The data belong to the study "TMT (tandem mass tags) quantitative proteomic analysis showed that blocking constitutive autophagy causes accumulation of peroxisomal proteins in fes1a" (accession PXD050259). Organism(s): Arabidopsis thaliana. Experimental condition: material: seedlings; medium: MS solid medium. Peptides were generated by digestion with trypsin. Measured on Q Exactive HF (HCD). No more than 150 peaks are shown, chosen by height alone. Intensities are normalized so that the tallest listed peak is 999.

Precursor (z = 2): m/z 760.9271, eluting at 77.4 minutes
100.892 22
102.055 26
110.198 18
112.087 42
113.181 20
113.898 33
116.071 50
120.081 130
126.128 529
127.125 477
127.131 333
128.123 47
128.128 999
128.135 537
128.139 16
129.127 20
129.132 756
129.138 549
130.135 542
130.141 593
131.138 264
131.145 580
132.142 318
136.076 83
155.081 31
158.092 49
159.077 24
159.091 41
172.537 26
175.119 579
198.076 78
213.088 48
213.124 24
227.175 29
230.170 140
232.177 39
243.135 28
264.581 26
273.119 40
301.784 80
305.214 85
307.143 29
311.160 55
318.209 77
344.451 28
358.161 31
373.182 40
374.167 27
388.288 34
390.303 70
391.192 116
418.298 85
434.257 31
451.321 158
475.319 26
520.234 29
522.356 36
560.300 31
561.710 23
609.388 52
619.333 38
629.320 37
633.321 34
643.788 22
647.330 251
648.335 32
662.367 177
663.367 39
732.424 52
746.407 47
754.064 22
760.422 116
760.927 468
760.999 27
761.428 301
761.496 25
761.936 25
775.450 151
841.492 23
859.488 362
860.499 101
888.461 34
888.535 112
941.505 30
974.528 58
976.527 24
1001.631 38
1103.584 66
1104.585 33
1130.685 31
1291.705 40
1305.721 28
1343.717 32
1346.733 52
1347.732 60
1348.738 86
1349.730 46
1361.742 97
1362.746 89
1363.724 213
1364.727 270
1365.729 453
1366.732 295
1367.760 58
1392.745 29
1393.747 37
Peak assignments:
102.055 → E immonium
112.087 → R-NH3 immonium
126.128 → reporter
127.125 → reporter
127.131 → reporter
128.123 → reporter
128.128 → reporter
128.135 → reporter
128.139 → reporter
129.127 → reporter
129.132 → reporter
129.138 → reporter
130.135 → reporter
130.141 → reporter
131.138 → reporter
131.145 → reporter
132.142 → reporter
158.092 → y(1)-NH3
175.119 → y(1)
273.119 → y(2)-NH3
305.214 → intact tag
358.161 → EDI internal
373.182 → y(3)-H2O
374.167 → y(3)-NH3
390.303 → a(1)
391.192 → y(3)
418.298 → b(1)
520.234 → y(4)
633.321 → y(5)
662.367 → b(3)
663.367 → b(3) iso1
746.407 → y(6)
760.927 → precursor++
761.428 → precursor++ iso1
761.936 → precursor++ iso2
775.450 → b(4)
859.488 → y(7)
860.499 → y(7) iso1
888.535 → b(5)
1001.631 → b(6)
1346.733 → b(9)
1347.732 → b(9) iso1
1348.738 → b(9) iso2
1349.730 → b(9) iso3
ID: (tmtpro)-LEDILLETDR
Confidence: confident, 99%
Runners-up: none in contention
PTMs: a TMTpro tag on the N-terminus; Chemical formula: C60[13C]7H114N14[15N]2O23; Monoisotopic mass: 1519.8418 Da; Precursor error: -1.4 ppm; Bond coverage: 7 of 9; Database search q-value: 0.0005; Organism: Arabidopsis thaliana; Order taken from the database: E2-D3, T8-D9